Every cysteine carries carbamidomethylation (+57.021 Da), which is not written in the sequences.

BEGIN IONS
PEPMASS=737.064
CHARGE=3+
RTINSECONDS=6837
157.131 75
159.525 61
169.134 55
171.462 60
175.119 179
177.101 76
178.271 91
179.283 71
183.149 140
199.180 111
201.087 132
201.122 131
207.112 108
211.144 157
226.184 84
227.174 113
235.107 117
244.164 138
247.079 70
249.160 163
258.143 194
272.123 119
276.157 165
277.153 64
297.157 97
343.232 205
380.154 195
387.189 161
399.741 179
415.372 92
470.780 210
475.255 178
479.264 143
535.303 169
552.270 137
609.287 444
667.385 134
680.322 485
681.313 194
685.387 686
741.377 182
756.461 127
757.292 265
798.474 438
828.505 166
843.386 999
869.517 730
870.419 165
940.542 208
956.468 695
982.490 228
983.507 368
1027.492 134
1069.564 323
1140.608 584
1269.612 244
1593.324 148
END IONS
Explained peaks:
a2	183.15
int(LI-CO)	199.18
int(AE)	201.09
int(YA-CO)	207.11
b2	211.14
int(LI)	227.17
int(YA)	235.11
int(LY-CO)	249.16
y2-H2O	258.14
int(AAE)	272.12
y2	276.16
int(LY)	277.15
y3-H2O	387.19
b4	475.26
y4	552.27
y5	609.29
b6-H2O	667.39
y6	680.32
b6	685.39
b7	798.47
y7	843.39
b8	869.52
b9	940.54
y8	956.47
y9	1069.56
b11	1140.61
y11	1269.61
Top candidate: PLYTPLIAAEAILYAGFEEK, very high, 99%
Modified residues: none
Formula: C106H161N21O30
Share of listed intensity explained: 65%
Cleavages seen: 13 of 19

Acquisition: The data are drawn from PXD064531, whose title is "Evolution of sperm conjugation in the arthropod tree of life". Experimental condition: organism: Cuerna striata; material: spermatostyles (pooled from several males); extract: SDS-PAGE gel slice, in-gel tryptic digest; fraction: gel slice 4. Digested with trypsin. Source instrument: Orbitrap Fusion Lumos.